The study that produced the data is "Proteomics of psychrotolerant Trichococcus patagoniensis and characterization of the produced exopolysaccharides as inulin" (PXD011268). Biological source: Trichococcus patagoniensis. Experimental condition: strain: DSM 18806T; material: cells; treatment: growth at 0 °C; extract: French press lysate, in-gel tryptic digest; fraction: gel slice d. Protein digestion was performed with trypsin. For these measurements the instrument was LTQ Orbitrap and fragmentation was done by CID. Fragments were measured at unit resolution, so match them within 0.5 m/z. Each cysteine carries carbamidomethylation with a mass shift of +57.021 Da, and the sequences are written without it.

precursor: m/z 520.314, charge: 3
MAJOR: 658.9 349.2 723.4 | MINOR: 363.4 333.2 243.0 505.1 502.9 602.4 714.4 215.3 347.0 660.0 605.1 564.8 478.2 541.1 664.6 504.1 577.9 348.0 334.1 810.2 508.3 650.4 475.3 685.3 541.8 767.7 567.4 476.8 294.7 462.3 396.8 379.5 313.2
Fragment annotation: 602.4 y11(2+), 658.9 y12(2+) +I, 723.4 y13(2+) +E, 243.0 b2 +LE, 541.1 b5 +IAN, 714.4 y13-H2O(2+)
Shortlist: {"LEIANILKAEGFIK": 0.99}
Modified residues: none
Molecular formula: C73H123N17O20
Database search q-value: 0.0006
Protein's organism: Trichococcus patagoniensis
Neutral mass: 1557.920 Da
Order not shown by the fragments: A4-N5, I6-K14